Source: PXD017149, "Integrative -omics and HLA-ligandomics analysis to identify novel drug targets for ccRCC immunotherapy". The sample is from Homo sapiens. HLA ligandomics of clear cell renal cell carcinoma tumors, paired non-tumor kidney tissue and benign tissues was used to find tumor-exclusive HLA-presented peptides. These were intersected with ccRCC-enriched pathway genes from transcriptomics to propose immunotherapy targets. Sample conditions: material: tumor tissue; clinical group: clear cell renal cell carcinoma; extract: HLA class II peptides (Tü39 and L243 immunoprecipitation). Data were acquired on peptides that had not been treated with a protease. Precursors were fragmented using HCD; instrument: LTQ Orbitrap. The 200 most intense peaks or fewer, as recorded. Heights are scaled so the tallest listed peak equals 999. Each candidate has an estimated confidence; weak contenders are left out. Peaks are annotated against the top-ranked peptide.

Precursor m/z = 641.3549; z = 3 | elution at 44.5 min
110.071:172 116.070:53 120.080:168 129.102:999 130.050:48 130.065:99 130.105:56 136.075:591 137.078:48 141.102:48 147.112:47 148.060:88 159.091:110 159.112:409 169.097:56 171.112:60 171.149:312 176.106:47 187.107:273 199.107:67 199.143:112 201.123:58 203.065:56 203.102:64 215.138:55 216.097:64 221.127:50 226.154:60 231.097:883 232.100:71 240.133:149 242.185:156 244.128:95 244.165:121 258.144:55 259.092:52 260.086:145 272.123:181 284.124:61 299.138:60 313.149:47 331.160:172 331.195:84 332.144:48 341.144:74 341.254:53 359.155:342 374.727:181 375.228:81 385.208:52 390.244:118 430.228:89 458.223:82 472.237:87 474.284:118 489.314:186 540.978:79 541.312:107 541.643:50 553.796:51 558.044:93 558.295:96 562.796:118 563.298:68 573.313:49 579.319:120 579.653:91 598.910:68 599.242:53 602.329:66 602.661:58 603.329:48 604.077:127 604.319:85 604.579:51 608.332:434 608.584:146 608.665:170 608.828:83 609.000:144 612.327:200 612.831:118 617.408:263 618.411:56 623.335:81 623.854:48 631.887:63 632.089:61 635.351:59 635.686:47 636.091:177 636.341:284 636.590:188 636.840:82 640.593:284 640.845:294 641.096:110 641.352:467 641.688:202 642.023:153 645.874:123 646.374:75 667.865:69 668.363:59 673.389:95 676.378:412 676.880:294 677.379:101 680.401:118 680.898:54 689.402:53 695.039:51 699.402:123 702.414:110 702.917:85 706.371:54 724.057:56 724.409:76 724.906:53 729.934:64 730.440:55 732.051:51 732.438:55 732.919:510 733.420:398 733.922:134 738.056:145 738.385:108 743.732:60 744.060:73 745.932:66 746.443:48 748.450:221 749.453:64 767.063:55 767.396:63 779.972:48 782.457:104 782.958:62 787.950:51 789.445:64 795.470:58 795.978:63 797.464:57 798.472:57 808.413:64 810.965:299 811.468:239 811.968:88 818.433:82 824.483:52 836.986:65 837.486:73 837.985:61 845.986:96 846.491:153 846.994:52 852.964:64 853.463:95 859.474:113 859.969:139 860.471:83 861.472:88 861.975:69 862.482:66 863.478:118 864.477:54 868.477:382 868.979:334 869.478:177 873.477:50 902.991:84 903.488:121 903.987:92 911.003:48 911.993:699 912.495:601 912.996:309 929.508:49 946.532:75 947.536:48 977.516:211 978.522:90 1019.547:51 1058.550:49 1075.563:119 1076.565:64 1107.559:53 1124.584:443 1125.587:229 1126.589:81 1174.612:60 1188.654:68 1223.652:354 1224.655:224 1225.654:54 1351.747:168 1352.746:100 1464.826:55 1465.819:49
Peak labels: y3+ at 390.244, y4+ at 489.314, y5+ at 617.408, y6+ at 748.450, y6++ at 374.727, y7+ at 863.478, y8+ at 977.516, y9+ at 1124.584, y9++ at 562.796, y10+ at 1223.652, y10++ at 612.327, y11+ at 1351.747, y11++ at 676.378, y12+ at 1464.826, y12++ at 732.919, y13++ at 782.457, y14++ at 810.965, y14+++ at 540.978, y15++ at 868.477, y15+++ at 579.319, y16++ at 911.993, y16+++ at 608.332, b2+ at 187.107, b4+ at 359.155, b5+ at 458.223, b7+ at 699.402, b11+ at 1174.612, y9-NH3+ at 1107.559, y9-H2O++ at 553.796, y11-NH3++ at 667.865, y12-NH3++ at 724.409, y15-H2O++ at 859.474, y15-NH3++ at 859.969, y16-H2O++ at 902.991, y16-NH3++ at 903.488, b2-H2O+ at 169.097, b3-H2O+ at 284.124, b4-H2O+ at 341.144, a2+ at 159.112, a4+ at 331.160, a5+ at 430.228, precursor-H2O+++ at 635.351, precursor+++ at 641.352, internal SD at 203.065, internal IK at 242.185, internal SDG at 260.086, internal DGV at 272.123, internal VIK at 341.254, internal DGVI at 385.208, immonium F at 120.080, y6++ iso1 at 375.228, y14+++ iso1 at 541.312, y14+++ iso2 at 541.643, y9++ iso1 at 563.298, y15+++ iso1 at 579.653, y16+++ iso1 at 608.665, y16+++ iso2 at 609.000, y10++ iso1 at 612.831, y5+ iso1 at 618.411, precursor-H2O+++ iso1 at 635.686, precursor+++ iso1 at 641.688, precursor+++ iso2 at 642.023, y11-NH3++ iso1 at 668.363, y11++ iso1 at 676.880, y11++ iso2 at 677.379, y12-NH3++ iso1 at 724.906, y12++ iso1 at 733.420, y12++ iso2 at 733.922, y6+ iso1 at 749.453, y13++ iso1 at 782.958, y14++ iso1 at 811.468, y14++ iso2 at 811.968, y15-NH3++ iso1 at 860.471, y7+ iso1 at 864.477, y15++ iso1 at 868.979, y15++ iso2 at 869.478, y16-NH3++ iso1 at 903.987, y16++ iso1 at 912.495, y16++ iso2 at 912.996, y8+ iso1 at 978.522, y9+ iso1 at 1125.587, y9+ iso2 at 1126.589, y10+ iso1 at 1224.655, y10+ iso2 at 1225.654, y11+ iso1 at 1352.746, y12+ iso1 at 1465.819
Call: VSDGVIKVFNDMKVRKS (prob. 99%)
Mods: none
Calculated monoisotopic mass: 1921.0455 Da
Precursor mass error: -1.4 ppm
Protein: Cofilin-1 (CFL1, P23528)
Precursor neutral mass: 1921.043 Da